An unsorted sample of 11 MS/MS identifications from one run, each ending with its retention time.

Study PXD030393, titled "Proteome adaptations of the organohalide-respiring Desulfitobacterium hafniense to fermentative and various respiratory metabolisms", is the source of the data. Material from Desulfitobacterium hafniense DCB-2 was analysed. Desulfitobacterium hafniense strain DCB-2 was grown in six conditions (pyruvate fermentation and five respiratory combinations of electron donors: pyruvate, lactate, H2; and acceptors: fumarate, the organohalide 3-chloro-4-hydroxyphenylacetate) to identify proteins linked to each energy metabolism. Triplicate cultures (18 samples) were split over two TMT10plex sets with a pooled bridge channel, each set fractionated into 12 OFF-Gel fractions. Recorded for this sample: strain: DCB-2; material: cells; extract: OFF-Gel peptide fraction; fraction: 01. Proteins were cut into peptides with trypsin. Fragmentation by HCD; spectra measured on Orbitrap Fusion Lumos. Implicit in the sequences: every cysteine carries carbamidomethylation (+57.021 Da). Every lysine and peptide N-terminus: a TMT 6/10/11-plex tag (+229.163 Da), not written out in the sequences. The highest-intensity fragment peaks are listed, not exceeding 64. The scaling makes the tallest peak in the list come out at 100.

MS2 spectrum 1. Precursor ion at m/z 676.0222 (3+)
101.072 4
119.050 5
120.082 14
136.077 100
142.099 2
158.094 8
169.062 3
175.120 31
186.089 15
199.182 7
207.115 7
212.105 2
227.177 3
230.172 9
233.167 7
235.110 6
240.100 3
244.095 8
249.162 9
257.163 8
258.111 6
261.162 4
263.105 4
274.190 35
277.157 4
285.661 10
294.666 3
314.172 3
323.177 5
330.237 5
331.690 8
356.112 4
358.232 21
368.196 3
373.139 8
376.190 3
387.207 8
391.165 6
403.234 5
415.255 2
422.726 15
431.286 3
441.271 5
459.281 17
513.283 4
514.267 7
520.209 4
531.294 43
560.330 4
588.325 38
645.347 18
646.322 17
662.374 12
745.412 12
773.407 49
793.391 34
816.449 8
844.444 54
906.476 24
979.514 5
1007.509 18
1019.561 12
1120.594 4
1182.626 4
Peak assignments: 101.072 is Q immonium, 120.082 is F immonium, 136.077 is Y immonium, 158.094 is y1-NH3, 175.120 is y1, 186.089 is GQ internal, 199.182 is LL-CO internal, 207.115 is AY-CO internal, 227.177 is LL internal, 230.172 is whole tag, 233.167 is LF-CO internal, 235.110 is AY internal, 240.100 is QE-H2O internal, 244.095 is DQ internal, 249.162 is YL-CO internal, 257.163 is y2-NH3, 258.111 is QE internal, 261.162 is LF internal, 263.105 is FD internal, 274.190 is y2, 277.157 is YL internal, 330.237 is a1, 358.232 is b1, 373.139 is DQE internal, 376.190 is LFD internal, 391.165 is FDQ internal, 403.234 is y3, 431.286 is a2, 441.271 is b2-H2O, 459.281 is b2, 513.283 is y4-H2O, 514.267 is y4-NH3, 520.209 is FDQE internal, 531.294 is y4, 560.330 is a3, 588.325 is b3, 645.347 is b4, 646.322 is y5, 745.412 is a5, 773.407 is b5, 793.391 is y6, 816.449 is a6, 844.444 is b6, 906.476 is y7, 979.514 is a7, 1007.509 is b7, 1019.561 is y8, 1120.594 is b8, 1182.626 is y9
Possible sequences:
1. QTEGQAYLLFDQEVR - firm
Eluted at 94.0 min

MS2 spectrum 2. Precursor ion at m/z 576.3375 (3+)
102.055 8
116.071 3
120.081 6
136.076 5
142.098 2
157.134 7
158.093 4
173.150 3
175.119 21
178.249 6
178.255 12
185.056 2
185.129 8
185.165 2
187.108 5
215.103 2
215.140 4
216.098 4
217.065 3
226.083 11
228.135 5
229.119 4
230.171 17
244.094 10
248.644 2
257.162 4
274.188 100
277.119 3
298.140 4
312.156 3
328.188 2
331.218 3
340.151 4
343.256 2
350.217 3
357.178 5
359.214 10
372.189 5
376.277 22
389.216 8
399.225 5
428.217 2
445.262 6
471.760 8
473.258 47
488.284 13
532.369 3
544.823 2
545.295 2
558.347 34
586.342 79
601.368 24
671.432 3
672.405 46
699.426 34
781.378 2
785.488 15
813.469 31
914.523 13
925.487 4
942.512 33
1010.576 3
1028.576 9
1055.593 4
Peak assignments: 102.055 is E immonium, 157.134 is LA-CO internal, 158.093 is y1-NH3, 175.119 is y1, 185.129 is LA internal, 187.108 is VD-CO internal, 215.103 is VD internal, 216.098 is NE-CO internal, 226.083 is NE-H2O internal, 228.135 is NI internal, 230.171 is whole tag, 244.094 is NE internal, 257.162 is y2-NH3, 274.188 is y2, 328.188 is LVD internal, 331.218 is a1, 357.178 is LNE internal, 359.214 is b1, 372.189 is y3-NH3, 389.216 is y3, 399.225 is ALVD internal, 428.217 is NELA internal, 445.262 is a2, 473.258 is b2, 488.284 is y4, 558.347 is a3, 586.342 is b3, 601.368 is y5, 671.432 is a4, 672.405 is y6, 699.426 is b4, 785.488 is y7, 813.469 is b5, 914.523 is a6, 925.487 is b6-NH3, 942.512 is b6, 1028.576 is y9, 1055.593 is b7
Possible sequences:
1. ENILNELALVDVR - firm
Eluted at 115.8 min

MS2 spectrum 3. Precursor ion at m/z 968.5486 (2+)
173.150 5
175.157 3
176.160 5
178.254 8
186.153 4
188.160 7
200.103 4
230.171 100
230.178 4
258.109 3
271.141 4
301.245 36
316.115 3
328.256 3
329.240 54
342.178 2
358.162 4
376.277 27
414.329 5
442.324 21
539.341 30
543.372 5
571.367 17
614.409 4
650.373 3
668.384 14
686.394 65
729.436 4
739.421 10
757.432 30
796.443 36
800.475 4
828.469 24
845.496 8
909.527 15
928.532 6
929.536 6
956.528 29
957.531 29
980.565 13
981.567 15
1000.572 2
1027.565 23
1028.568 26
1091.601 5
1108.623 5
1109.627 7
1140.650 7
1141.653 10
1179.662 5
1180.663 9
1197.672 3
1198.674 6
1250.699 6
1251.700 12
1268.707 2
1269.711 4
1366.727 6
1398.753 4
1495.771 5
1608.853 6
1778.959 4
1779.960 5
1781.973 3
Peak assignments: 200.103 is AQ internal, 230.171 is whole tag, 258.109 is DAA internal, 271.141 is AAQ internal, 301.245 is a1, 316.115 is EDA internal, 329.240 is b1, 342.178 is AAQA internal, 358.162 is IED internal, 376.277 is y1, 414.329 is a2, 442.324 is b2, 539.341 is y2, 543.372 is a3, 571.367 is b3, 650.373 is y3-H2O, 668.384 is y3, 686.394 is b4, 729.436 is a5, 739.421 is y4, 757.432 is b5, 796.443 is y5, 800.475 is a6, 828.469 is b6, 909.527 is y6, 928.532 is a7, 929.536 is a7 13C, 956.528 is b7, 957.531 is b7 13C, 980.565 is y7, 981.567 is y7 13C, 1027.565 is b8, 1028.568 is b8 13C, 1091.601 is y8-NH3, 1108.623 is y8, 1109.627 is y8 13C, 1140.650 is b9, 1179.662 is y9, 1197.672 is b10, 1250.699 is y10, 1268.707 is b11
Possible sequences:
1. VIEDAAQAIGAEYK - firm
Eluted at 102.2 min

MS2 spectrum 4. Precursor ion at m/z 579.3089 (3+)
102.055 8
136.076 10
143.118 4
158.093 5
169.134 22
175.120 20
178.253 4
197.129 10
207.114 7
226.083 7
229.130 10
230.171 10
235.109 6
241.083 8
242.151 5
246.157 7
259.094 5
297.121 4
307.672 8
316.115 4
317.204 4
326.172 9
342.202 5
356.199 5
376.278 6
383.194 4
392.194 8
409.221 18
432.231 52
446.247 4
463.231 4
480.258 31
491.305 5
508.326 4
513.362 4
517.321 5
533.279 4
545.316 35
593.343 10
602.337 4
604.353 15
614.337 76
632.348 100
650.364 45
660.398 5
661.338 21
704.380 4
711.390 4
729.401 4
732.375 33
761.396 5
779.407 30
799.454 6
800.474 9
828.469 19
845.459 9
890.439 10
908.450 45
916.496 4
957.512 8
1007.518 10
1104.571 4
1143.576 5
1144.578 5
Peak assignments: 102.055 is E immonium, 136.076 is Y immonium, 158.093 is y1-NH3, 169.134 is PV-CO internal, 175.120 is y1, 197.129 is PV internal, 207.114 is AY-CO internal, 229.130 is y2-NH3, 230.171 is whole tag, 235.109 is AY internal, 241.083 is EE-H2O internal, 242.151 is GLA internal, 246.157 is y2, 259.094 is EE internal, 316.115 is EEG internal, 317.204 is b1, 326.172 is PVE internal, 392.194 is y3-NH3, 409.221 is y3, 432.231 is b2, 463.231 is y4-NH3, 480.258 is y4, 517.321 is a3, 545.316 is b3, 593.343 is y5, 604.353 is a4, 614.337 is b4-H2O, 632.348 is b4, 650.364 is y6, 711.390 is b5-H2O, 729.401 is b5, 761.396 is y7-H2O, 779.407 is y7, 800.474 is a6, 828.469 is b6, 890.439 is y8-H2O, 908.450 is y8, 957.512 is b7, 1007.518 is y9, 1104.571 is y10, 1143.576 is b9, 1144.578 is b9 13C
Possible sequences:
1. SDLSPVEEGLAYAR - firm
Eluted at 89.6 min

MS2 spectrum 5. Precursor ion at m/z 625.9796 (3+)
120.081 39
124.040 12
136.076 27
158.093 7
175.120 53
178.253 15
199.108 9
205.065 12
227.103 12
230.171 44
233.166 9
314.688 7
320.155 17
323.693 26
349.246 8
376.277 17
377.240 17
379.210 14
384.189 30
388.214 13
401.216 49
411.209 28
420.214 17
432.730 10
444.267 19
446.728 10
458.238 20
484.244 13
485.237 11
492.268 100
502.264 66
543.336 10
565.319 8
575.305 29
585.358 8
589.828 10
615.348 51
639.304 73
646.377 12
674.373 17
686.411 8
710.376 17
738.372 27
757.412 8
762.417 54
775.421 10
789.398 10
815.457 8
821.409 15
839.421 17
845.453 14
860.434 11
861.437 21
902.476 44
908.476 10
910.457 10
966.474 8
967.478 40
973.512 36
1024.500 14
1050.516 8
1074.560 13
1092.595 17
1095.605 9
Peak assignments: 120.081 is F immonium, 158.093 is y1-NH3, 175.120 is y1, 199.108 is TP internal, 205.065 is GM[+15.9949] internal, 227.103 is PE internal, 230.171 is whole tag, 349.246 is a1, 377.240 is b1, 384.189 is y3-NH3, 401.216 is y3, 485.237 is y4-NH3, 492.268 is b2, 502.264 is y4, 575.305 is b3-CH4SO, 615.348 is y5, 639.304 is b3, 674.373 is b4-CH4SO, 710.376 is a4, 738.372 is b4, 762.417 is y6, 775.421 is b5-CH4SO, 821.409 is b5-H2O, 839.421 is b5, 845.453 is y7-CH4SO, 902.476 is y8-CH4SO, 910.457 is b6, 966.474 is y8, 967.478 is b7, 973.512 is y9-CH4SO, 1050.516 is b8-CH4SO, 1074.560 is y10-CH4SO
Possible sequences:
1. FDM[+15.9949]VTAGM[+15.9949]FITPER - firm
Eluted at 93.5 min

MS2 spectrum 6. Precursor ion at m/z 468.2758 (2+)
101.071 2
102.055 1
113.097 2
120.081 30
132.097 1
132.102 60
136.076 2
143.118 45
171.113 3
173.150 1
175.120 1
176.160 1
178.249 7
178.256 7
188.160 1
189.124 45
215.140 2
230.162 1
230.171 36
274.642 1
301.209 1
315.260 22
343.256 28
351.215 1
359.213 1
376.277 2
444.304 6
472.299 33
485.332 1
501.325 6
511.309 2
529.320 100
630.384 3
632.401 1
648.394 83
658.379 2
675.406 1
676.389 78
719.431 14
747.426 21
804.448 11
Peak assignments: 102.055 is E immonium, 120.081 is F immonium, 132.102 is y1, 171.113 is y2-H2O, 189.124 is y2, 230.171 is whole tag, 315.260 is a1, 343.256 is b1, 444.304 is a2, 472.299 is b2, 501.325 is a3, 511.309 is b3-H2O, 529.320 is b3, 648.394 is a4, 658.379 is b4-H2O, 676.389 is b4, 719.431 is a5, 747.426 is b5, 804.448 is b6
Possible sequences:
1. IEGFAGL - firm
Eluted at 108.8 min

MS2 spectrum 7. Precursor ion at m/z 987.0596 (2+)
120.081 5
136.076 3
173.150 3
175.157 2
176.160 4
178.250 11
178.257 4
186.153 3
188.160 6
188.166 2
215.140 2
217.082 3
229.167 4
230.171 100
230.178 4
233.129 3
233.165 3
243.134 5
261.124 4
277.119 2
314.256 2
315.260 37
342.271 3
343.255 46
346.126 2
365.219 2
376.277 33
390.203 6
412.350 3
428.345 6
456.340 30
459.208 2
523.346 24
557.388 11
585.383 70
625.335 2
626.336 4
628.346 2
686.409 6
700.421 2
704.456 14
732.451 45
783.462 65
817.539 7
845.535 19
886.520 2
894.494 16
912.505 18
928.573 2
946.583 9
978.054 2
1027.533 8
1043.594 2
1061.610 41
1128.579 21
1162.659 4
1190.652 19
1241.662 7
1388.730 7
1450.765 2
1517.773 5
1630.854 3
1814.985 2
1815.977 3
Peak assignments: 120.081 is F immonium, 136.076 is Y immonium, 215.140 is IT internal, 217.082 is TD internal, 230.171 is whole tag, 233.129 is PY-CO internal, 243.134 is LE internal, 261.124 is PY internal, 277.119 is EF internal, 315.260 is a1, 343.255 is b1, 346.126 is TDE internal, 376.277 is y1, 390.203 is LEF internal, 428.345 is a2, 456.340 is b2, 459.208 is ITDE internal, 523.346 is y2, 557.388 is a3, 585.383 is b3, 686.409 is y3, 704.456 is a4, 732.451 is b4, 783.462 is y4, 817.539 is a5, 845.535 is b5, 894.494 is y5-H2O, 912.505 is y5, 928.573 is b6-H2O, 946.583 is b6, 978.054 is precursor-H2O++, 1027.533 is y6, 1043.594 is b7-H2O, 1061.610 is b7, 1128.579 is y7, 1162.659 is a8, 1190.652 is b8, 1241.662 is y8, 1388.730 is y9, 1450.765 is b10, 1517.773 is y10, 1630.854 is y11
Possible sequences:
1. ILEFITDEPYFK - firm
Eluted at 123.8 min

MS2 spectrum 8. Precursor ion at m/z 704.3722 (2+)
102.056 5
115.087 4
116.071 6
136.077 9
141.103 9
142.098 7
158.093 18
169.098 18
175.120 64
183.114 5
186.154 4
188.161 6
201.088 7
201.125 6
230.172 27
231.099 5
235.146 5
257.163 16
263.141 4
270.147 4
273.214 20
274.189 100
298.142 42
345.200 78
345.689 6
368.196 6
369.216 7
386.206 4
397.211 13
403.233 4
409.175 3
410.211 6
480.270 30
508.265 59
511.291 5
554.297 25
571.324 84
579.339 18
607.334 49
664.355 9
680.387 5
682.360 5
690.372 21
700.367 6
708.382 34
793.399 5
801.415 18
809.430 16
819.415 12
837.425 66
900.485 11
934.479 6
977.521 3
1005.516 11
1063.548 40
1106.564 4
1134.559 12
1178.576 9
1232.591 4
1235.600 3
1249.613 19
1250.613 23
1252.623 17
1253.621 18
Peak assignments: 102.056 is E immonium, 136.077 is Y immonium, 141.103 is PA-CO internal, 158.093 is y1-NH3, 169.098 is PA internal, 175.120 is y1, 183.114 is VT-H2O internal, 201.088 is AE internal, 201.125 is VT internal, 230.172 is whole tag, 231.099 is TE internal, 235.146 is YV-CO internal, 257.163 is y2-NH3, 263.141 is YV internal, 274.189 is y2, 298.142 is EPA internal, 345.200 is b1, 386.206 is y3-NH3, 397.211 is PAEV internal, 403.233 is y3, 480.270 is a2, 508.265 is b2, 554.297 is y5-NH3, 571.324 is y5, 579.339 is a3, 607.334 is b3, 680.387 is a4, 682.360 is y6-H2O, 690.372 is b4-H2O, 700.367 is y6, 708.382 is b4, 801.415 is y7, 809.430 is a5, 819.415 is b5-H2O, 837.425 is b5, 900.485 is y8, 934.479 is b6, 977.521 is a7, 1005.516 is b7, 1063.548 is y9, 1106.564 is a8, 1134.559 is b8
Possible sequences:
1. DYVTEPAEVR - firm
Eluted at 67.0 min

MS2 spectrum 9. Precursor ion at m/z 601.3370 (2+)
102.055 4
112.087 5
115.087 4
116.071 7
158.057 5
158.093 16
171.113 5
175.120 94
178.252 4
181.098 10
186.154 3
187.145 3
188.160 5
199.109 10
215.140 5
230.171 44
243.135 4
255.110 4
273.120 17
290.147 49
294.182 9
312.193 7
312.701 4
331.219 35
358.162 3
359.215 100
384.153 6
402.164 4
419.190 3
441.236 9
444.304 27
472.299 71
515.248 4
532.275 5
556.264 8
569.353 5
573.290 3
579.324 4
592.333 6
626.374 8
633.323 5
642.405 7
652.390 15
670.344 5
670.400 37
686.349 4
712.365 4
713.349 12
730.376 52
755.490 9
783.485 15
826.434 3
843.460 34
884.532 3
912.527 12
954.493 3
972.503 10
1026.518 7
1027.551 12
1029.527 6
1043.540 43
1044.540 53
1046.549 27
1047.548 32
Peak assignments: 102.055 is E immonium, 112.087 is R-NH3 immonium, 158.093 is y1-NH3, 171.113 is PT-CO internal, 175.120 is y1, 181.098 is PT-H2O internal, 187.145 is TL-CO internal, 199.109 is PT internal, 215.140 is TL internal, 230.171 is whole tag, 243.135 is LE internal, 273.120 is y2-NH3, 290.147 is y2, 294.182 is IPT-H2O internal, 312.193 is IPT internal, 331.219 is a1, 358.162 is LED internal, 359.215 is b1, 402.164 is y3-NH3, 419.190 is y3, 441.236 is PTLE internal, 444.304 is a2, 472.299 is b2, 515.248 is y4-NH3, 532.275 is y4, 556.264 is PTLED internal, 569.353 is b3, 592.333 is precursor-H2O++, 633.323 is y5, 642.405 is a4, 652.390 is b4-H2O, 670.400 is b4, 712.365 is y6-H2O, 713.349 is y6-NH3, 730.376 is y6, 755.490 is a5, 783.485 is b5, 826.434 is y7-NH3, 843.460 is y7, 884.532 is a6, 912.527 is b6, 1027.551 is b7
Possible sequences:
1. EIPTLEDR - firm
Eluted at 75.0 min

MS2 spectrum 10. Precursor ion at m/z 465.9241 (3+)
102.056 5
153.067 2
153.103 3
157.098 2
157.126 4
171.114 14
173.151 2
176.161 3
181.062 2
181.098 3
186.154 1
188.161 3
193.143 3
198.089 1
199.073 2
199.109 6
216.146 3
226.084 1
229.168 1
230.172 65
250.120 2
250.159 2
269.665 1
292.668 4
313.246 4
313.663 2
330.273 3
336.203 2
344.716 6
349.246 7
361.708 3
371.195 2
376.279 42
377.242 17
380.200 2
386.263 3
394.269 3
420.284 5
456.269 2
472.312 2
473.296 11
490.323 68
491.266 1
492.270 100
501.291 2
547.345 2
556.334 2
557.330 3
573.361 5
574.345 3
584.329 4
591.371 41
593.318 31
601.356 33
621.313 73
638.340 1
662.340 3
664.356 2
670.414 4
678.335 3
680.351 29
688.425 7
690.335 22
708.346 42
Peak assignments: 102.056 is E immonium, 171.114 is PT-CO internal, 181.098 is PT-H2O internal, 199.109 is PT internal, 230.172 is whole tag, 336.203 is y4-NH3++, 344.716 is y4++, 349.246 is a1, 376.279 is y1, 377.242 is b1, 472.312 is y2-H2O, 473.296 is y2-NH3, 490.323 is y2, 492.270 is b2, 573.361 is y3-H2O, 574.345 is y3-NH3, 591.371 is y3, 593.318 is a3, 621.313 is b3, 670.414 is y4-H2O, 680.351 is a4, 688.425 is y4, 690.335 is b4-H2O, 708.346 is b4
Possible sequences:
1. FDESPTNK - firm
Eluted at 67.1 min

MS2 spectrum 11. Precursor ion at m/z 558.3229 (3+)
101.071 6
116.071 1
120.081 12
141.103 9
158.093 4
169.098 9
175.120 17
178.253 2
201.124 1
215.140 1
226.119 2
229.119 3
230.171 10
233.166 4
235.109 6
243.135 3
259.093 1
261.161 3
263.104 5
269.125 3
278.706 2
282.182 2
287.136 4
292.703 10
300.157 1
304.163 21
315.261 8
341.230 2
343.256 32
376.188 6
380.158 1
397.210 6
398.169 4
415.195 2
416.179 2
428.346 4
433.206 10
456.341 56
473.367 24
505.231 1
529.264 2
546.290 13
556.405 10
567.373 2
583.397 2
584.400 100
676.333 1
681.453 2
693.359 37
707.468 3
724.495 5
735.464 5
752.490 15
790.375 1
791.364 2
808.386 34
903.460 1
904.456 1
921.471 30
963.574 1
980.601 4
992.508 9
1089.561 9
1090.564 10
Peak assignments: 101.071 is Q immonium, 120.081 is F immonium, 141.103 is PA-CO internal, 158.093 is y1-NH3, 169.098 is PA internal, 175.120 is y1, 201.124 is LD-CO internal, 215.140 is LE-CO internal, 226.119 is QP internal, 229.119 is LD internal, 230.171 is whole tag, 233.166 is FL-CO internal, 235.109 is DF-CO internal, 243.135 is LE internal, 259.093 is EE internal, 261.161 is FL internal, 263.104 is DF internal, 282.182 is PAL internal, 287.136 is y2-NH3, 300.157 is ALD internal, 304.163 is y2, 315.261 is a1, 343.256 is b1, 376.188 is LDF internal, 397.210 is PALD internal, 415.195 is y3-H2O, 416.179 is y3-NH3, 428.346 is a2, 433.206 is y3, 456.341 is b2, 505.231 is DFLE internal, 529.264 is y4-NH3, 546.290 is y4, 556.405 is a3, 567.373 is b3-NH3, 584.400 is b3, 676.333 is y5-NH3, 681.453 is b4, 693.359 is y5, 724.495 is a5, 735.464 is b5-NH3, 752.490 is b5, 790.375 is y6-H2O, 791.364 is y6-NH3, 808.386 is y6, 903.460 is y7-H2O, 904.456 is y7-H2O 13C, 921.471 is y7, 963.574 is b7-NH3, 980.601 is b7, 992.508 is y8, 1089.561 is y9, 1090.564 is y9 13C
Possible sequences:
1. LLQPALDFLEER - firm
Eluted at 121.3 min